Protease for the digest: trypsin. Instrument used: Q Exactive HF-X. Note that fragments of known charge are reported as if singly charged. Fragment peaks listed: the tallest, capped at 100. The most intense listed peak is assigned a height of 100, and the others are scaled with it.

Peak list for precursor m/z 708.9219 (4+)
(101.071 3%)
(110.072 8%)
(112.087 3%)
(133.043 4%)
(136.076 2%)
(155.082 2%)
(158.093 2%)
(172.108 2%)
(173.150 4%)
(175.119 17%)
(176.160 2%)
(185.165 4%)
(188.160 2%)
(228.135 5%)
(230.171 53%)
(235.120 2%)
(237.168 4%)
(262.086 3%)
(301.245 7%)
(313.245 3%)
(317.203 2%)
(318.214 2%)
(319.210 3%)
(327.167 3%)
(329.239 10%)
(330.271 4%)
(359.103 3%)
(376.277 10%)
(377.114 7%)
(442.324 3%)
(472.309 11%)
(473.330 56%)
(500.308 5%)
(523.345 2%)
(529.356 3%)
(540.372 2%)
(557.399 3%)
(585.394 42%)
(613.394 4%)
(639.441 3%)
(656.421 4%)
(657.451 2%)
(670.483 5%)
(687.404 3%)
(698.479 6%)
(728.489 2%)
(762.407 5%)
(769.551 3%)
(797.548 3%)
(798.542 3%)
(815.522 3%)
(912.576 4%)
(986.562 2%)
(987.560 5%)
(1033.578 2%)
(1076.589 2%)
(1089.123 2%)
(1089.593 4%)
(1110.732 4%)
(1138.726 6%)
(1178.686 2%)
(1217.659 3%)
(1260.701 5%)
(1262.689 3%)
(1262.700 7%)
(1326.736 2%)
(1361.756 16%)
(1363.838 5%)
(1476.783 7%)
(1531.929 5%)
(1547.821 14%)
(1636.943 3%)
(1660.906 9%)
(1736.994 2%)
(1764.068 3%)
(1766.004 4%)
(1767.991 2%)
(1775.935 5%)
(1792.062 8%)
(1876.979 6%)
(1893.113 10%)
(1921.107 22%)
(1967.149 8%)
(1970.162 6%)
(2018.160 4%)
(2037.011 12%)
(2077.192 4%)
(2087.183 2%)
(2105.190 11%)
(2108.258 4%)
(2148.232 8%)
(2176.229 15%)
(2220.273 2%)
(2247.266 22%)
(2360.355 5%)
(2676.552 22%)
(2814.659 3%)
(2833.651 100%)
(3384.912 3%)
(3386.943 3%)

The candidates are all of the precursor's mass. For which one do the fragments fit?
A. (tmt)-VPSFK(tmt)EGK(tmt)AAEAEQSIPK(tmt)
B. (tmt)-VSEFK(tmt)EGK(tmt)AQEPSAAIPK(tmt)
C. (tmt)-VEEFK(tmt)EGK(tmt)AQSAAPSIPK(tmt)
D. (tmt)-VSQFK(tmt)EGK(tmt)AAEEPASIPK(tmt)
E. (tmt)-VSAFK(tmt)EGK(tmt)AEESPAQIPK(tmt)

(tmt)-VSEFK(tmt)EGK(tmt)AQEPSAAIPK(tmt) (B). Matching the b and y ions to the spectrum gives 6 for A, 16 for B, 9 for C, 6 for D and 6 for E.

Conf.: high
Identified fragments: y1 (376.277), y2 (473.330), y2++ (237.168), y4 (657.451), y5 (728.489), y6 (815.522), y7 (912.576), b1 (329.239), b6 (1178.686), b10 (1792.062), b11 (1921.107), b12 (2018.160), b13 (2105.190), b14 (2176.229), b15 (2247.266), b16 (2360.355), y4-H2O (639.441), b13-H2O (2087.183), a1 (301.245), a10 (1764.068), a11 (1893.113), a13 (2077.192), a14 (2148.232), internal PSAA (327.167), imm Q (101.071), tag ion (230.171)